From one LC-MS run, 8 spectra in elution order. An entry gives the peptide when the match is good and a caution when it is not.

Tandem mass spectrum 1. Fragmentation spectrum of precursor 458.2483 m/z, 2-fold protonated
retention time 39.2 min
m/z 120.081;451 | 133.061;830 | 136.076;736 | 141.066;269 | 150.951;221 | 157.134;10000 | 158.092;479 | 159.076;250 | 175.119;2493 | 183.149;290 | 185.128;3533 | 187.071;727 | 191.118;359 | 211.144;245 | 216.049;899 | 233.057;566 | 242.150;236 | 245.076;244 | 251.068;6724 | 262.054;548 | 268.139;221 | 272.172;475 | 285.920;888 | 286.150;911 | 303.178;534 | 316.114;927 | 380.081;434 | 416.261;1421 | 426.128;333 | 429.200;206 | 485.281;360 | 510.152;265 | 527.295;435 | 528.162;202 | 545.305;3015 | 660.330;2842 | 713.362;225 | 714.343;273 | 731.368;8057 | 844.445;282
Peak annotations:
* 175.119 = y1+ +R
* 303.178 = y2+ +Q
* 416.261 = y3+ +L
* 545.305 = y4+ +E
* 660.330 = y5+ +D
* 731.368 = y6+ +A
* 844.445 = y7+ +L
* 185.128 = b2+ +AL
* 158.092 = y1-NH3+
* 286.150 = y2-NH3+
* 527.295 = y4-H2O+
* 713.362 = y6-H2O+
* 714.343 = y6-NH3+
* 157.134 = a2+
* 159.076 = AD-CO internal
* 187.071 = AD internal
* 242.150 = LQ internal
* 245.076 = DE internal
* 316.114 = ADE internal
* 429.200 = LADE internal
Peptide matches: {"ALADELQR": "high"}
Calculated mass: 914.4821 Da | Protein's organism: Salpingoeca rosetta

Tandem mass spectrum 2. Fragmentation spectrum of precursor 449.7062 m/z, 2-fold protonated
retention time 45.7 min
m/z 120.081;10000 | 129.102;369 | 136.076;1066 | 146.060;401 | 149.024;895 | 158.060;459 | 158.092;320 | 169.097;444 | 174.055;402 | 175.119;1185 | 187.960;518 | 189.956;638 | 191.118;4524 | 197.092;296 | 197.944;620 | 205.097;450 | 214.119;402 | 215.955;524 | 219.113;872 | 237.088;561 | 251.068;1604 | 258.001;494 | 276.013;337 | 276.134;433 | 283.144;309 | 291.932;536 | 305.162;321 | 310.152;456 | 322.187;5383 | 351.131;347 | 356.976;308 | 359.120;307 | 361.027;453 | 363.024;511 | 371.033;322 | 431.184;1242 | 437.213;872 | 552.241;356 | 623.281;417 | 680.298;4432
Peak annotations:
* 175.119 = y1+ +R
* 322.187 = y2+ +F
* 437.213 = y3+ +D
* 552.241 = y4+ +D
* 623.281 = y5+ +A
* 680.298 = y6+ +G
* 219.113 = b2+ +AF
* 276.134 = b3+ +G
* 158.092 = y1-NH3+
* 305.162 = y2-NH3+
* 191.118 = a2+
* 205.097 = FG internal
* 359.120 = GADD internal
* 120.081 = immonium F
Peptide matches: {"AFGADDFR": "fairly high"}
Calculated mass: 897.3981 Da

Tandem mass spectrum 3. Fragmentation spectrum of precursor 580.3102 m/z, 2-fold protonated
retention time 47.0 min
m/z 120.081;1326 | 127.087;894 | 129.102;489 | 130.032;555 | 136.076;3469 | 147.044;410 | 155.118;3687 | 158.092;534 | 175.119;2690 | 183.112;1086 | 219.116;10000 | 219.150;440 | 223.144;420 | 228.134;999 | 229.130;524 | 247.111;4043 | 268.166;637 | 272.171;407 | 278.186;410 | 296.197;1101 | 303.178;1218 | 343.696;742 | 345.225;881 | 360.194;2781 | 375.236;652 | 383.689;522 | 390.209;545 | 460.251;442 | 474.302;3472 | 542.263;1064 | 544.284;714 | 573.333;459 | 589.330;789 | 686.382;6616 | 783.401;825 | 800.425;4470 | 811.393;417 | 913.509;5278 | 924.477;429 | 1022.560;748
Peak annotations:
* 175.119 = y1+ +R
* 375.236 = y3+ +TV
* 474.302 = y4+ +V
* 589.330 = y5+ +D
* 686.382 = y6+ +P
* 343.696 = y6++
* 800.425 = y7+ +N
* 913.509 = y8+ +L
* 247.111 = b2+ +M[Oxidation]V
* 360.194 = b3+ +L
* 158.092 = y1-NH3+
* 783.401 = y7-NH3+
* 183.112 = b2-CH4SO+
* 296.197 = b3-CH4SO+
* 219.116 = a2+
* 228.134 = LN internal
Peptide matches: {"M[Oxidation]VLNPDVTVR": "high"}
Calculated mass: 1158.6067 Da

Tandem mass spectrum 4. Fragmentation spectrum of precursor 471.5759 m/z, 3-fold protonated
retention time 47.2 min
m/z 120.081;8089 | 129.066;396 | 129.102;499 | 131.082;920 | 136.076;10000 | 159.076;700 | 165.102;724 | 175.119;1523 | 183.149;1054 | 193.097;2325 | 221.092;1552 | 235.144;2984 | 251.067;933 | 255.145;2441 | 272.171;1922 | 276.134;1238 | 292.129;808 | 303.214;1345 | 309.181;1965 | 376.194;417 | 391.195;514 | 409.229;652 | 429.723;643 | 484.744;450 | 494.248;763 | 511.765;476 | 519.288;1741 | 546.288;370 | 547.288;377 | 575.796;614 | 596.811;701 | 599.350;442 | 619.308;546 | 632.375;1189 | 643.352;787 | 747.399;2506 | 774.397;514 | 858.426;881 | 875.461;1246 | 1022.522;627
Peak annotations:
* 303.214 = y2+ +RK
* 519.288 = y4+ +TD
* 632.375 = y5+ +I
* 747.399 = y6+ +D
* 875.461 = y7+ +Q
* 1022.522 = y8+ +F
* 511.765 = y8++
* 547.288 = y9++ +A
* 575.796 = y10++ +G
* 391.195 = b4+
* 129.102 = y1-H2O+
* 858.426 = y7-NH3+
* 429.723 = y7-NH3++
* 235.144 = a2+
* 129.066 = GA internal
* 193.097 = YG-CO internal
* 221.092 = YG internal
* 276.134 = FQ internal
* 292.129 = YGA internal
* 120.081 = immonium F
* 136.076 = immonium Y
Peptide matches: {"VYGAFQDITDRK": "high"}
Calculated mass: 1411.7096 Da | Protein's organism: Echinicola pacifica

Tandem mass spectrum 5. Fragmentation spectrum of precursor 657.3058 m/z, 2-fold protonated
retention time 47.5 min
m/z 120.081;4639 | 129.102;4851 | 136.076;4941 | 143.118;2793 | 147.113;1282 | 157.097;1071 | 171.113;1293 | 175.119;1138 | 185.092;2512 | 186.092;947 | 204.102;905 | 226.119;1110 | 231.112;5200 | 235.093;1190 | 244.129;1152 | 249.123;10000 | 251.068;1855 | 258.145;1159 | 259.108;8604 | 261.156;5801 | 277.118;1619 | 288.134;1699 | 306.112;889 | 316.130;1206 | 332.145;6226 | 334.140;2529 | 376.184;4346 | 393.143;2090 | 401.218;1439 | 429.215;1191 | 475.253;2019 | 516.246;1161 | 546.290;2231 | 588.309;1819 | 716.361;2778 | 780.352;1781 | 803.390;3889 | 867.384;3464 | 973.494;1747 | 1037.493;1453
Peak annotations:
* 147.113 = y1+ +K
* 261.156 = y2+ +N
* 376.184 = y3+ +D
* 475.253 = y4+ +V
* 546.290 = y5+ +A
* 780.352 = y7+ +SM[Oxidation]
* 867.384 = y8+ +S
* 1037.493 = y10+ +GL
* 277.118 = b2+ +EF
* 334.140 = b3+ +G
* 129.102 = y1-H2O+
* 244.129 = y2-NH3+
* 716.361 = y7-CH4SO+
* 803.390 = y8-CH4SO+
* 973.494 = y10-CH4SO+
* 259.108 = b2-H2O+
* 316.130 = b3-H2O+
* 429.215 = b4-H2O+
* 516.246 = b5-H2O+
* 249.123 = a2+
* 143.118 = GL-CO internal
* 171.113 = GL internal
* 258.145 = GLS internal
* 306.112 = SM[Oxidation]A internal
* 393.143 = SSM[Oxidation]A internal
* 120.081 = immonium F
Peptide matches: {"EFGLSSM[Oxidation]AVDNK": "high"}
Calculated mass: 1312.5969 Da | Protein's organism: Echinicola pacifica

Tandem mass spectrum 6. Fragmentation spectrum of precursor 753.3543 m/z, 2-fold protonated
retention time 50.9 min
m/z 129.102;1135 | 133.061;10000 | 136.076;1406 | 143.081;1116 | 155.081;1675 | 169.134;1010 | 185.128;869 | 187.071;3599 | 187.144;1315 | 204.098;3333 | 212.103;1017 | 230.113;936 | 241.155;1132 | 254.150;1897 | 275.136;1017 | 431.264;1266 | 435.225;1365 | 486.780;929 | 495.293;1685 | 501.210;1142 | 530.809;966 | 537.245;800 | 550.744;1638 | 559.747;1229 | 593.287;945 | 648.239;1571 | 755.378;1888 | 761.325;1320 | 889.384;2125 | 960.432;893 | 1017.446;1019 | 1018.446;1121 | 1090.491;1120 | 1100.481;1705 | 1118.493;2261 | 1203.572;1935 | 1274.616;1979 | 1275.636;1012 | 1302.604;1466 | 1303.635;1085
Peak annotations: none
Peptide matches: unidentified

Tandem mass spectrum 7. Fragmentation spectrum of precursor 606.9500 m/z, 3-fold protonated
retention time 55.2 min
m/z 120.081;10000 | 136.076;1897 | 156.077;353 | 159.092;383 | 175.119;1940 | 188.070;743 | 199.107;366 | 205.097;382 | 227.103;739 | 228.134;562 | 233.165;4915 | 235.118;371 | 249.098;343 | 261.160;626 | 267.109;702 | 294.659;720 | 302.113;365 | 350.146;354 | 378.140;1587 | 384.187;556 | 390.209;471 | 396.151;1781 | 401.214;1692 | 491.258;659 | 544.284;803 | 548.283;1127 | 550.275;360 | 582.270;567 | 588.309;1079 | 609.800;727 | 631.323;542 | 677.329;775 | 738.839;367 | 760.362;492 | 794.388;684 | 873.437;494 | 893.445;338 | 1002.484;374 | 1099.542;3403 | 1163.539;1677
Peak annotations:
* 175.119 = y1+ +R
* 401.214 = y3+ +PE
* 548.283 = y4+ +F
* 677.329 = y5+ +E
* 1163.539 = y9+
* 582.270 = y9++
* 261.160 = b2+ +FI
* 384.187 = y3-NH3+
* 760.362 = y6-CH4SO+
* 1002.484 = y8-CH4SO+
* 1099.542 = y9-CH4SO+
* 550.275 = y9-CH4SO++
* 233.165 = a2+
* 199.107 = PE-CO internal
* 227.103 = PE internal
* 235.118 = HP internal
* 249.098 = EH-H2O internal
* 267.109 = EH internal
* 378.140 = EEH-H2O internal
* 396.151 = EEH internal
* 120.081 = immonium F
Peptide matches: {"FIEEHPELM[Oxidation]EFPER": "high"}
Calculated mass: 1817.8294 Da | Protein's organism: Salpingoeca rosetta

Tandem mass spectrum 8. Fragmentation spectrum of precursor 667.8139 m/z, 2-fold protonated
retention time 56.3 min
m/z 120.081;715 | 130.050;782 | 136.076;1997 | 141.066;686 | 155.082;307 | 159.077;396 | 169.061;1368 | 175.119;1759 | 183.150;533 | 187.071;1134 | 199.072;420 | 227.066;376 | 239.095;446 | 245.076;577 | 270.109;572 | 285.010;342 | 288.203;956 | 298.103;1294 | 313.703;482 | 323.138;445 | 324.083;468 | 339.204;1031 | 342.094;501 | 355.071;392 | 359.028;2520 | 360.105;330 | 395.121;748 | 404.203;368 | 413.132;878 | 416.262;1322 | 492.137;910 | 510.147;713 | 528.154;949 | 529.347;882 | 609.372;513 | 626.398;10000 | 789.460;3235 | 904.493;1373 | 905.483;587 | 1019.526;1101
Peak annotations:
* 175.119 = y1+ +R
* 288.203 = y2+ +L
* 416.262 = y3+ +Q
* 529.347 = y4+ +I
* 626.398 = y5+ +P
* 313.703 = y5++
* 789.460 = y6+ +Y
* 904.493 = y7+ +D
* 1019.526 = y8+ +D
* 187.071 = b2+ +EG
* 609.372 = y5-NH3+
* 169.061 = b2-H2O+
* 298.103 = b3-H2O+
* 413.132 = b4-H2O+
* 528.154 = b5-H2O+
* 159.077 = a2+
* 227.066 = ED-H2O internal
* 245.076 = ED internal
* 339.204 = PIQ internal
* 342.094 = EDD-H2O internal
* 360.105 = EDD internal
* 136.076 = immonium Y
Peptide matches: {"EGEDDYPIQLR": "high"}
Calculated mass: 1333.6150 Da

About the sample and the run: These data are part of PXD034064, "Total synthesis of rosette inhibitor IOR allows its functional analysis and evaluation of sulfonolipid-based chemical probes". The digest was prepared with trypsin.